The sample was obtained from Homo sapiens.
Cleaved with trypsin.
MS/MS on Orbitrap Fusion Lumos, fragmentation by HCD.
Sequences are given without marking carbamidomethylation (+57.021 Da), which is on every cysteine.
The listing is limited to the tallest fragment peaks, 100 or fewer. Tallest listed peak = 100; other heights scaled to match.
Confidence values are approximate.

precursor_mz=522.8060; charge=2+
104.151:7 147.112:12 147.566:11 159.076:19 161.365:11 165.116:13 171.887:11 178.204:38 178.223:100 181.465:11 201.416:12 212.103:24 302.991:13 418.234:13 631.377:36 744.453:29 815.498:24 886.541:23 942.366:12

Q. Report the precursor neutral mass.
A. By the relation M = (m/z − 1.00728) × 2, M is 1043.597 Da.

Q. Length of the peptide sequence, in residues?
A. 9 residues long.

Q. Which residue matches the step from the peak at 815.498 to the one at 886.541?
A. Taking the difference yields 71.043, in agreement with alanine (A), residue mass 71.037.

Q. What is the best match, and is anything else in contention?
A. ASAALEK[GG]LK
Certainty: 0.95

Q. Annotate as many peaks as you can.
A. {"631.377": "y4", "744.453": "y5", "815.498": "y6", "212.103": "b3-H2O", "886.541": "y7", "159.076": "b2", "147.112": "y1"}

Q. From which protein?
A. RAB7A-interacting MON1-CCZ1 complex subunit 1 (RIMOC1, A6NDU8), residues 40 to 48.